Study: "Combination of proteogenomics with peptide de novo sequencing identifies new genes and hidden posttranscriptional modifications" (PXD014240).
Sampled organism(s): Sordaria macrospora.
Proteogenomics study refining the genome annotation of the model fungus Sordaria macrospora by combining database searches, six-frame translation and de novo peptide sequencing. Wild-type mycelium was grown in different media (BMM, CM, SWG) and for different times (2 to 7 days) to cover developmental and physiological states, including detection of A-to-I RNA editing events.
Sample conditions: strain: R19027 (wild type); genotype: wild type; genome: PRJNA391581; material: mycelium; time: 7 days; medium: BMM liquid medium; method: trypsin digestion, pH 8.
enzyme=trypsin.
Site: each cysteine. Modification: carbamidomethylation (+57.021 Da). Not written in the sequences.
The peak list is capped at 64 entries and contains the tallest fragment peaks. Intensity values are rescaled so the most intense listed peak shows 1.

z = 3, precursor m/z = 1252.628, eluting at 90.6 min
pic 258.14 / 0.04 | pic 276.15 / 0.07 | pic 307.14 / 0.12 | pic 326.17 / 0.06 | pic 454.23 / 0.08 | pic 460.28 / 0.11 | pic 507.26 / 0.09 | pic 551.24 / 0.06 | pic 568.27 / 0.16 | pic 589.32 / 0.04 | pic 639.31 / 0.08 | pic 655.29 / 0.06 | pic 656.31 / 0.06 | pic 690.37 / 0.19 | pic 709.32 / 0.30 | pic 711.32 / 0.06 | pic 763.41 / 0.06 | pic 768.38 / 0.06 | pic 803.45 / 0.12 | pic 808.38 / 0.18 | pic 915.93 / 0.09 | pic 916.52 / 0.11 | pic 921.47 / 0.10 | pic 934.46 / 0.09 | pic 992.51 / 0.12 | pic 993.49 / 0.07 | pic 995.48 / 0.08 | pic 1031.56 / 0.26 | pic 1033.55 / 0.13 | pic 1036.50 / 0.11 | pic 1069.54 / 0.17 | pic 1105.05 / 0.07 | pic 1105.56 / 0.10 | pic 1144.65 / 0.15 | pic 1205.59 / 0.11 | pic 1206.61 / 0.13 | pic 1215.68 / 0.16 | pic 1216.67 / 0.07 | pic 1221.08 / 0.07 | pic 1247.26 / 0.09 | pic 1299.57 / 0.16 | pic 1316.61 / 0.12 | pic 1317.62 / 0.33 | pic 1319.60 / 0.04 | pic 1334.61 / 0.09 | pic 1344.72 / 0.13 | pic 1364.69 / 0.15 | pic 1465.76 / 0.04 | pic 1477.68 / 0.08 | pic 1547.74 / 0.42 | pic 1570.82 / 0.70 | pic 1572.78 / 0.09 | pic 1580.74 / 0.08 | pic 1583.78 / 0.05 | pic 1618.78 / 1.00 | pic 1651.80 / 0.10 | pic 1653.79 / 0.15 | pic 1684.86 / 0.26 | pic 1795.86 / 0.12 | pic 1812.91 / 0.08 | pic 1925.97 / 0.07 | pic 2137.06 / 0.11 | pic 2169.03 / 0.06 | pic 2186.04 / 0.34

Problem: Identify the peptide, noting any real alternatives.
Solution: KKYGQSAGNVGDEGGVAPDIQNPEEALDLITEAIEK (confident)

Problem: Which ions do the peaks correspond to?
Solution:
y2: 276.15
int(PDI): 326.17
int(PDIQ): 454.23
y4: 460.28
int(PDIQN): 568.27
y5: 589.32
int(PEEALD): 655.29
y6: 690.37
b7: 763.41
y7: 803.45
b19^2: 915.93
y8: 916.52
b9: 934.46
y9: 1031.56
b10: 1033.55
b21^2: 1036.50
y19^2: 1069.54
y20^2: 1105.05
y10: 1144.65
b12: 1205.59
y11: 1215.68
b13-H2O: 1316.61
b13-NH3: 1317.62
b13: 1334.61
y12: 1344.72
b16: 1547.74
y14: 1570.82
b17: 1618.78
y15: 1684.86
y16-NH3: 1795.86
y16: 1812.91
y17: 1925.97
b22-NH3: 2169.03
b22: 2186.04

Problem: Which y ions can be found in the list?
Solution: y2, y4, y5, y6, y7, y8, y9, y10, y11, y12, y14, y15, y16, y17, y19 and y20.

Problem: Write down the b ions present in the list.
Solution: b7, b9, b10, b12, b13, b16, b17, b19, b21 and b22.